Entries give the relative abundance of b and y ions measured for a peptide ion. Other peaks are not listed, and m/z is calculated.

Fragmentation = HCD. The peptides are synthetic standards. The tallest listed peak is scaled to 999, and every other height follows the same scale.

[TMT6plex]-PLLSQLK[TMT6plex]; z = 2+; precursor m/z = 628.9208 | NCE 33
327.223	60	b1+
376.276	889	y1+
440.307	999	b2+
489.360	460	y2+
553.391	969	b3+
617.418	370	y3+
640.423	340	b4+
704.450	999	y4+
768.482	270	b5+
817.534	410	y5+
881.566	180	b6+
930.619	120	y6+

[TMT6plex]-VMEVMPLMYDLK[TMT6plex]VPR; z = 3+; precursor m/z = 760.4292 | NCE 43
175.119	150	y1+
272.172	230	y2+
329.239	320	b1+
364.753	10	y4++
371.240	60	y3+
421.295	160	y5++
460.279	260	b2+
560.340	20	y7++
589.322	999	b3+
625.860	20	y8++
688.390	669	b4+
728.498	40	y4+
730.928	60	y10++
796.449	10	y11++
819.431	420	b5+
841.582	260	y5+
916.483	30	b6+
956.609	50	y6+
1029.567	50	b7+
1119.672	70	y7+
1160.608	10	b8+
1250.713	70	y8+
1363.797	30	y9+
1438.698	10	b10+
1460.850	150	y10+
1591.890	30	y11+

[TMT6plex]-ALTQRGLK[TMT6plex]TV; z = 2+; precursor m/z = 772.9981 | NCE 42
301.207	999	b1+
414.291	579	b2+
428.764	30	b6++
451.803	30	y6++
515.339	320	b3+
515.832	30	y7++
566.356	40	y8++
576.392	270	y3+
622.898	30	y9++
643.398	250	b4+
663.935	210	b8++
689.476	100	y4+
714.459	140	b9++
746.497	480	y5+
799.499	210	b5+
856.520	40	b6+
902.598	70	y6+
969.604	130	b7+
1030.657	40	y7+
1131.705	80	y8+
1244.789	140	y9+

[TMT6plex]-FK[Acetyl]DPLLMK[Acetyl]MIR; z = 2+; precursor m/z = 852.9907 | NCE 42
175.119	689	y1+
288.203	110	y2+
377.239	470	b1+
417.240	40	y6++
419.243	90	y3+
436.758	20	b5++
493.300	10	b6++
547.344	280	b2+
589.349	60	y4+
662.371	999	b3+
720.390	50	y5+
759.424	100	b4+
833.474	50	y6+
872.508	200	b5+
946.558	20	y7+
985.592	130	b6+
1043.610	589	y8+
1116.632	50	b7+
1158.637	20	y9+
1328.743	10	y10+